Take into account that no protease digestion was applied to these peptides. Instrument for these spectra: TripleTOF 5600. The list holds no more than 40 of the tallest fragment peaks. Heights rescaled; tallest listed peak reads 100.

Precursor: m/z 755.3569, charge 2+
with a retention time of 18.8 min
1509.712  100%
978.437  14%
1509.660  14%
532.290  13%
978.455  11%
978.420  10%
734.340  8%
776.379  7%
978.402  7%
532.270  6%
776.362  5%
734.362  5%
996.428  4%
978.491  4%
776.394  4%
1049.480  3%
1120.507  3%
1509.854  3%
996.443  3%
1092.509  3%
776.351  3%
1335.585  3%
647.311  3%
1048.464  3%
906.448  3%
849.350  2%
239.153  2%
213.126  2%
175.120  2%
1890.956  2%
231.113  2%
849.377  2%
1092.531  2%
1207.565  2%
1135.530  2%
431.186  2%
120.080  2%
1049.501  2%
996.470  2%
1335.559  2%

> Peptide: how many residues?
Residue count: 13.

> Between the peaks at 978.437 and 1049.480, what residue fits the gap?
Difference 71.043, in line with alanine (A) (residue mass 71.037).

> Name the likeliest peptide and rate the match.
(-17.03)-QFVRFDSDAASQR
Confidence: secure, 99%
Competing matches: none found

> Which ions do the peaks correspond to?
imm(F): 120.080
y1: 175.120
a2: 231.113
y5: 532.290
y6: 647.311
y7: 734.340
b6: 776.379
y8: 849.377
y9-18: 978.420
b8: 978.437
y9: 996.443
b9: 1049.480
b10: 1120.507
y10-17: 1135.530
b11: 1207.565
b12: 1335.585
precursor: 1509.712

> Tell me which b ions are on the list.
b6, b8, b9, b10, b11 and b12.